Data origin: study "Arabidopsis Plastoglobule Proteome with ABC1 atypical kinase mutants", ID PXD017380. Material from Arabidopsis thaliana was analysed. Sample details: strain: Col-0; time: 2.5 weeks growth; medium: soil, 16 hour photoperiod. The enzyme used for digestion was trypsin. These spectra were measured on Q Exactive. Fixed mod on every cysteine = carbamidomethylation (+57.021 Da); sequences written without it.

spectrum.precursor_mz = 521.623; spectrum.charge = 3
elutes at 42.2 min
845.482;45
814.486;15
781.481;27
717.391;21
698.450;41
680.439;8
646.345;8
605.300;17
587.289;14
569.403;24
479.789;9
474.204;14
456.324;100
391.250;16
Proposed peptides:
#1 FAGLSEIM[Oxidation]EIPVLK | fairly high, 90%
Chemical formula: C72H119N15O21S
Calculated mass: 1561.8426 Da
Matched intensity: 72%
Order taken from the database: F1-E6, P11-K14
Explained peaks: y4 at 456.324 | y8^2 at 479.789 | y5 at 569.403 | b6-H2O at 587.289 | b6 at 605.300 | y6-H2O at 680.439 | y6 at 698.450 | y7 at 845.482